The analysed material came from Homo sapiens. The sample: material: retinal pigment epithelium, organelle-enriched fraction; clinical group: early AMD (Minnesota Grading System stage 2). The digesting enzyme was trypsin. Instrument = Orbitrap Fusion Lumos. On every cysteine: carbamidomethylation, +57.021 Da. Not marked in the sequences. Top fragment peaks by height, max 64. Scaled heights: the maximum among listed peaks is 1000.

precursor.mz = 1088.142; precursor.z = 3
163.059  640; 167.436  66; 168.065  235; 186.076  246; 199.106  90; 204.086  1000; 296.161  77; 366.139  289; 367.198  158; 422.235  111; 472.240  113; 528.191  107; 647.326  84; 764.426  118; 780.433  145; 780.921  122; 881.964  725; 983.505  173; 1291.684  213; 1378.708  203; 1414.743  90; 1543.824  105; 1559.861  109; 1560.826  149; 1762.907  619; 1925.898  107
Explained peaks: y3 +FQK (422.24), y6 +TQL (764.43), b2 +TP (199.11), b5 +SVS (472.24), b4-H2O (367.20), HexNAc-2H2O (168.07), HexNAc-H2O (186.08), HexNAc (204.09), HexHexNAc (366.14), Hex2HexNAc (528.19), Y0++ (780.43), Y1++ (881.96), Y2++ (983.51), Y0 (1559.86), Y1 (1762.91)
Interpretation: TPSVSPN(HexNAc2Hex8)ITQLFQK - 90%
Chemical formula: C134H220N20O72; Share of listed intensity explained: 70%; Cleavages seen: 4 of 13; Source protein: Retinal-specific phospholipid-transporting ATPase ABCA4 (ABCA4, P78363); Neutral mass: 3261.404 Da